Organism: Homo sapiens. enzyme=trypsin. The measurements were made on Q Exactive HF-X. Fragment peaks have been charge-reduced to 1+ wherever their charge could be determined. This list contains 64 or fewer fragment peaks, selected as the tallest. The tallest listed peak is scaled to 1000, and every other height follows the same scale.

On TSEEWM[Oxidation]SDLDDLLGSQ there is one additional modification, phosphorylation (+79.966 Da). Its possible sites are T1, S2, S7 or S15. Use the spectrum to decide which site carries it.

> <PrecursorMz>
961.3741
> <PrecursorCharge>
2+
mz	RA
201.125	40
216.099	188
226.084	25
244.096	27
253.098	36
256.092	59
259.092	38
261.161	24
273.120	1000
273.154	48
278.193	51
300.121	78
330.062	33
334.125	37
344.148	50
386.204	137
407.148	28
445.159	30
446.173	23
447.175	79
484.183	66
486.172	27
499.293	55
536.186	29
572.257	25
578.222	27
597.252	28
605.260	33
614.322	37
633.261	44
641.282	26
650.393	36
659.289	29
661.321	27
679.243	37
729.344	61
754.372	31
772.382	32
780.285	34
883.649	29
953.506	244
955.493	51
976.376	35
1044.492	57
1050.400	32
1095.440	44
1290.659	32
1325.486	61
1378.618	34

Evidence: y(4) at 484.183, b(9) at 1095.440 and b(11) at 1325.486. Fits S15. Does not fit S7. The fragment evidence, b(4) at 447.175, y(4) at 484.183 and b(11) at 1325.486, agrees with S15 but not with S2. Modification at S15 explains b(4) at 447.175, y(4) at 484.183 and b(11) at 1325.486; modification at T1 does not. It sits on S15: TSEEWM[Oxidation]SDLDDLLGS[Phospho]Q.

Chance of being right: 99%
Matched peaks: y(4) 484.183, y(5) 597.252, b(4) 447.175, b(5) 633.261, b(6) 780.285, b(9) 1095.440, b(11) 1325.486, y(2)-98 216.099, y(3)-98 273.120, y(4)-98 386.204, y(5)-98 499.293, y(6)-98 614.322, y(7)-98 729.344, y(10)-98 1044.492, b(3)-18 300.121, a(5) 605.260, int. EE 259.092, int. WM[Oxidation] 334.125, int. DLD 344.148, int. WM[Oxidation]SD 536.186